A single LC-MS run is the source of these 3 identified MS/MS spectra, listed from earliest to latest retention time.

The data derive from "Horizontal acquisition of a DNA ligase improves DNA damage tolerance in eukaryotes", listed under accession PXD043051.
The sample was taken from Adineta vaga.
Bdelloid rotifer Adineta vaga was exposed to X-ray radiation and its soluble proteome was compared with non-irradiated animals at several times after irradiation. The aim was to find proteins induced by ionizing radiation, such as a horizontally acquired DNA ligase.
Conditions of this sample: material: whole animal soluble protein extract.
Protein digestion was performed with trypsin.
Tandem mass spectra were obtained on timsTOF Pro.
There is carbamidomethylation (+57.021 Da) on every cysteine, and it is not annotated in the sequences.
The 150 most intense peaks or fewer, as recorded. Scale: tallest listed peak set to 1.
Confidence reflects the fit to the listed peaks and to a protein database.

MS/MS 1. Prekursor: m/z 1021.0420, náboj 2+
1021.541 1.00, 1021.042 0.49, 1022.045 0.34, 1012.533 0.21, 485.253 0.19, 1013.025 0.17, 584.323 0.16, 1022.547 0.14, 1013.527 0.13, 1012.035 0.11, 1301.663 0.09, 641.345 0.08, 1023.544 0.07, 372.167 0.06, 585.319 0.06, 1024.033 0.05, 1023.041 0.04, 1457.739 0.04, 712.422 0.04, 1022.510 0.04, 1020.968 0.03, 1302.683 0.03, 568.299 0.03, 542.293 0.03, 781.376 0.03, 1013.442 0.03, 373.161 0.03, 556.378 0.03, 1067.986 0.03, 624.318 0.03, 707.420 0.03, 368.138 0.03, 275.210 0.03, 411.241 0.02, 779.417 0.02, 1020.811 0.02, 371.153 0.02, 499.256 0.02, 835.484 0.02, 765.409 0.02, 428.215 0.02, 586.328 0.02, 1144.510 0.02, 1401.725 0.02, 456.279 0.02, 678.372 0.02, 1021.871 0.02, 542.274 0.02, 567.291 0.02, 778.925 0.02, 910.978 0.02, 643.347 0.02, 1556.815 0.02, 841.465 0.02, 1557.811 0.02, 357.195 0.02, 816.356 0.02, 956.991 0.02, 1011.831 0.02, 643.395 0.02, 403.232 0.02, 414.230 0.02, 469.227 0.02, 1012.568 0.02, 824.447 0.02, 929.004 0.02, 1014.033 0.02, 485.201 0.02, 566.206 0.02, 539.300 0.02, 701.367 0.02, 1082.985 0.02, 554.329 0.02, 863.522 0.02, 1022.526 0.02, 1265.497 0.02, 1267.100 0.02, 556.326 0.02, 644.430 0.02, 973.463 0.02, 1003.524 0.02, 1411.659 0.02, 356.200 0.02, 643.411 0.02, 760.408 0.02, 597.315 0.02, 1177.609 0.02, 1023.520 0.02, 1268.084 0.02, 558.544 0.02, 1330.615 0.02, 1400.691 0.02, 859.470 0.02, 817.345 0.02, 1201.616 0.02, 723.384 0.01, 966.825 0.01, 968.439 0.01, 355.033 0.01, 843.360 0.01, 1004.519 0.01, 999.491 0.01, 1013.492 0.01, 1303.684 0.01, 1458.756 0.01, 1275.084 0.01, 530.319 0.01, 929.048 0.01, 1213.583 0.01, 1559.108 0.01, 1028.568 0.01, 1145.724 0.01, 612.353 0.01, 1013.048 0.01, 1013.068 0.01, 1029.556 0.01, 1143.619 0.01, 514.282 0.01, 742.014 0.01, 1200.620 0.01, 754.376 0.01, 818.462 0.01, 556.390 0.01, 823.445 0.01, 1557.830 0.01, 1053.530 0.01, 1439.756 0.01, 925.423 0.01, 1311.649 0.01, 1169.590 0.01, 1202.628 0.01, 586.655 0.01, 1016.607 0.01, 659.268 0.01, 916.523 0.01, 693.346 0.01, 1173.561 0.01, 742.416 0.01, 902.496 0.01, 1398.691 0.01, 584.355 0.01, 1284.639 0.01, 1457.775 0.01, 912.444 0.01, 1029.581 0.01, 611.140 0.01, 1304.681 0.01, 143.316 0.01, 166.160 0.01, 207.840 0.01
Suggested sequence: QGWIVGVTGDGVNDSPALKK (confidence 99%)
Ions assigned: 275.210 [y2]; 556.378 [y5]; 643.411 [y6]; 1028.568 [y10]; 1143.619 [y11]; 1200.620 [y12]; 1301.663 [y13]; 1457.739 [y15]; 1556.815 [y16]; 778.925 [y16^2]; 956.991 [y19^2]; 372.167 [b3]; 485.253 [b4]; 584.323 [b5]; 641.345 [b6]; 841.465 [b8]; 1013.492 [b10]; 1169.590 [b12]; 1398.691 [b14]; 1284.639 [y13-NH3]; 1439.756 [y15-H2O]; 567.291 [b5-NH3]; 624.318 [b6-NH3]; 723.384 [b7-NH3]; 823.445 [b8-H2O]; 556.326 [a5]; 1012.035 [precursor-H2O^2]; 1012.533 [precursor-NH3^2]; 1021.042 [precursor^2]; 371.153 [int(DSPA)]; 1021.541 [precursor^2 M+1]; 1022.045 [precursor^2 M+2]; 1022.547 [precursor^2 M+3]; 1201.616 [y12 M+1]; 1202.628 [y12 M+2]; 1557.811 [y16 M+1]; 1557.830 [y16 M+1]

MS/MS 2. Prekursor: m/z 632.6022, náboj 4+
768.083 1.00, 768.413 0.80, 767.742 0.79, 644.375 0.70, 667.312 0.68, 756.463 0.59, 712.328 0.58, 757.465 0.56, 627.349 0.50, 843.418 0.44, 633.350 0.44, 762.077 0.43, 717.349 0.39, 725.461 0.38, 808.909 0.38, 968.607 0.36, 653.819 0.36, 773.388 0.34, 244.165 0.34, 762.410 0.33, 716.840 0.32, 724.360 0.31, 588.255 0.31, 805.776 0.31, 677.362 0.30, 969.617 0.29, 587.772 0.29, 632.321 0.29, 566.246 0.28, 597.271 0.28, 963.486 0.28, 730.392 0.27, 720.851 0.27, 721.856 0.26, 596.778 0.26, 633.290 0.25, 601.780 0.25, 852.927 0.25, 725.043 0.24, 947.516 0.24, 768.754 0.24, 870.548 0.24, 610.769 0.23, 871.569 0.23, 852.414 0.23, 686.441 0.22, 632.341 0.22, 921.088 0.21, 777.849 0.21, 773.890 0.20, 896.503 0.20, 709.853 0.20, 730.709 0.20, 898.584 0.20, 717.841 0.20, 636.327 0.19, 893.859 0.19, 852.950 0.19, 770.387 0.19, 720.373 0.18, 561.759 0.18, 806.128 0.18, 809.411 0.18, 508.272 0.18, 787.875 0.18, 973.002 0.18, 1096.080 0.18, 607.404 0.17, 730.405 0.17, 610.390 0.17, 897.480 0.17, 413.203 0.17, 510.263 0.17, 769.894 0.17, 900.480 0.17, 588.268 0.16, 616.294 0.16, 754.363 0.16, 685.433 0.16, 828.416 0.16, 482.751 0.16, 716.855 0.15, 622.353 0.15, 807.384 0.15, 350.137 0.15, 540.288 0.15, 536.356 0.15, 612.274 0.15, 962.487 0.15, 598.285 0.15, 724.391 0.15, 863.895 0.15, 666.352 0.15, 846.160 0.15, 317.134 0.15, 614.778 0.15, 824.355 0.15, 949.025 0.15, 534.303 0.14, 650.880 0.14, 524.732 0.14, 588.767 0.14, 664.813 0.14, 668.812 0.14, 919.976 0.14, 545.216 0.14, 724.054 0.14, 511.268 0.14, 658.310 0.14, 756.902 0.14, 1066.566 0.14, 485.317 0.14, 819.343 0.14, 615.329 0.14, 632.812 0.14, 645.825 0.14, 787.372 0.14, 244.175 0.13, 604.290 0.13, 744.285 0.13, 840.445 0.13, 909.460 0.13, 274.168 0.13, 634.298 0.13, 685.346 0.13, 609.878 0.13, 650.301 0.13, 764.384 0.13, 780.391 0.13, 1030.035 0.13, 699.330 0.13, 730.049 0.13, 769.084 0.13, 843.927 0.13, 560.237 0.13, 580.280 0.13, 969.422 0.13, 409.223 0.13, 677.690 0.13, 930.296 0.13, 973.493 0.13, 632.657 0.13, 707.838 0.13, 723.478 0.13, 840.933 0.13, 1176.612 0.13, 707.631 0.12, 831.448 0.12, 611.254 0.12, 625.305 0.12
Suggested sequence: LILGTHTSDEQNHLVIASIQLPK (confidence 90%)
Ions assigned: 244.165 [y2]; 485.317 [y4]; 685.433 [y6]; 756.463 [y7]; 968.607 [y9]; 609.878 [y11^2]; 677.362 [y18^3]; 730.049 [y20^3]; 767.742 [y21^3]; 780.391 [b14^2]; 762.077 [b21^3]; 677.690 [y18^3 M+1]; 757.465 [y7 M+1]; 762.410 [b21^3 M+1]; 768.083 [y21^3 M+1]; 768.413 [y21^3 M+2]; 768.754 [y21^3 M+3]; 969.617 [y9 M+1]

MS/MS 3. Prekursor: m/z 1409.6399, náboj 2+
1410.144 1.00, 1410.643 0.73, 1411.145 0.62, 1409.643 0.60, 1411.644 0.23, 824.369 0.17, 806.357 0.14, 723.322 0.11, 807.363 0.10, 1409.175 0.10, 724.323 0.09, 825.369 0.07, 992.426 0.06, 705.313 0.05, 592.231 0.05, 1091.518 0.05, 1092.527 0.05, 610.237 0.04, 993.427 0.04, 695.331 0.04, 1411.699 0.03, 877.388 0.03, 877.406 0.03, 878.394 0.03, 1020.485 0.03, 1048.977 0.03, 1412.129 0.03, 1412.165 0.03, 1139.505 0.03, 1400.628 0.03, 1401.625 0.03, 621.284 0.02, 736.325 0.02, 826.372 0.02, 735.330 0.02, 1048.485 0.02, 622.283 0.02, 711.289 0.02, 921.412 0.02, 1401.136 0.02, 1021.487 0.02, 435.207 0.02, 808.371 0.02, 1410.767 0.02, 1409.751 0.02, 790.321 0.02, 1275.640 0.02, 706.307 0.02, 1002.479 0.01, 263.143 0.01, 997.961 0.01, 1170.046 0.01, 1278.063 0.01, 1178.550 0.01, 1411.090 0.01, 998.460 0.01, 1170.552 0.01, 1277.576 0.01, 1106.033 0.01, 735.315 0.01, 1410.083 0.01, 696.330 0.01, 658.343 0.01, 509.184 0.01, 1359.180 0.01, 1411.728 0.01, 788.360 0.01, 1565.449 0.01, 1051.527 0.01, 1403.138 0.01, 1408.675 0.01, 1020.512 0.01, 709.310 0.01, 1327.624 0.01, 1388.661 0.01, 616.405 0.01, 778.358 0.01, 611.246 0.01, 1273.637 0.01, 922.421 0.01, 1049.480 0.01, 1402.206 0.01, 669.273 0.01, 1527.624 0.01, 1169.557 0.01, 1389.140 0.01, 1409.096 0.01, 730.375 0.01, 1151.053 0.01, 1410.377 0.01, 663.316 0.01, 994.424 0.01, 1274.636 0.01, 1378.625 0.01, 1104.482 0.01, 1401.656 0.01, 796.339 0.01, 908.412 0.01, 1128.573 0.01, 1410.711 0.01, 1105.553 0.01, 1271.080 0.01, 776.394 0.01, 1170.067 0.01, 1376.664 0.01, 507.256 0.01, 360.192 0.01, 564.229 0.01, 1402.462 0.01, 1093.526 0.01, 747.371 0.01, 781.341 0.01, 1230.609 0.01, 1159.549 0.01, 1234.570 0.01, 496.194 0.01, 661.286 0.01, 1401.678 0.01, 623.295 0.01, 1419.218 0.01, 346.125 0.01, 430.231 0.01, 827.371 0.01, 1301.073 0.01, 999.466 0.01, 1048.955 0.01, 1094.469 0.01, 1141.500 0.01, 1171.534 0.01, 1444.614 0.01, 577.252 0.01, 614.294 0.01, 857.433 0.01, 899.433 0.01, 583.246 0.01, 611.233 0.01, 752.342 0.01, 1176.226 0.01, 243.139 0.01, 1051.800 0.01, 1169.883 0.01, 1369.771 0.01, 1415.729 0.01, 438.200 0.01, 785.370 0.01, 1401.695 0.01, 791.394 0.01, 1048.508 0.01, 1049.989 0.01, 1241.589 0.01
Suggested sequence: TYTDELTPIASVCDLFDAANWMER (confidence 99%)
Ions assigned: 435.207 [y3]; 621.284 [y4]; 735.330 [y5]; 806.357 [y6]; 877.406 [y7]; 992.426 [y8]; 1139.505 [y9]; 1527.624 [y12]; 997.961 [y17^2]; 1048.485 [y18^2]; 1169.557 [y20^2]; 1277.576 [y22^2]; 610.237 [b5]; 723.322 [b6]; 824.369 [b7]; 921.412 [b8]; 1105.553 [b10]; 788.360 [y6-H2O]; 1234.570 [y10-H2O]; 592.231 [b5-H2O]; 705.313 [b6-H2O]; 1273.637 [b12-H2O]; 695.331 [a6]; 1400.628 [precursor-H2O^2]; 1409.643 [precursor^2]; 346.125 [int(TDE)]; 696.330 [a6 M+1]; 724.323 [b6 M+1]; 807.363 [y6 M+1]; 808.371 [y6 M+2]; 825.369 [b7 M+1]; 826.372 [b7 M+2]; 827.371 [b7 M+3]; 922.421 [b8 M+1]; 993.427 [y8 M+1]; 994.424 [y8 M+2]; 998.460 [y17^2 M+1]; 1170.067 [y20^2 M+1]; 1274.636 [b12-H2O M+1]; 1401.136 [precursor-H2O^2 M+1]; 1410.144 [precursor^2 M+1]; 1410.643 [precursor^2 M+2]